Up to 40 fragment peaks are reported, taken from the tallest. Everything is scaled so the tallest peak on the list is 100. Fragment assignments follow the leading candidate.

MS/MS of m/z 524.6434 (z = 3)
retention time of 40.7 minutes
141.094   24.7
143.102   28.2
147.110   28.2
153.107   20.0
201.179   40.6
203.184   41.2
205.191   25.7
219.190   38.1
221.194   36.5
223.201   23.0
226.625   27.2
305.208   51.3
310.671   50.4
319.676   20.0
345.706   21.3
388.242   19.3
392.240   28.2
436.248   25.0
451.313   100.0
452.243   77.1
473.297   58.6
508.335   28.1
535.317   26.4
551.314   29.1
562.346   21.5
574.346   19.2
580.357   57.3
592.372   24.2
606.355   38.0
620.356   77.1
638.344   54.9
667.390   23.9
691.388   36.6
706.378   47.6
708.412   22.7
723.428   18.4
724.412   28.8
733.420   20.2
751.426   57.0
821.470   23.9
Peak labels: 305.21: cleaved tag | 345.71: y3-H2O++ | 451.31: y1 | 452.24: b1 | 551.31: b2 | 562.35: y2-H2O | 574.35: b3-CH4SO | 580.36: y2 | 638.34: b3 | 691.39: y3-NH3 | 708.41: y3 | 723.43: a4 | 733.42: b4-H2O | 751.43: b4
Suggested sequence: [iTRAQ8plex]-M[Oxidation]VSLLQEK[iTRAQ8plex] (secure)
Molecular formula: C55[13C]14H122N16[15N]2O20S | Calculated monoisotopic mass: 1570.9214 Da | Precursor mass error: -8.3 ppm | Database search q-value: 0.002 | Measured neutral mass: 1570.908 Da | Residues whose order the peaks leave open: none

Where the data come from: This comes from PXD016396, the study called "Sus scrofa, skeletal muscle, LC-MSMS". organism=Sus scrofa domesticus. Muscle lysed in SDS/urea buffer with PMSF, reduced with TCEP, alkylated with iodoacetamide, trypsin digested, iTRAQ 8-plex labelled, pooled and fractionated; nano-LC-MS/MS on an Orbitrap instrument. Protease used: trypsin. Fragmentation by HCD; spectra measured on Orbitrap Fusion.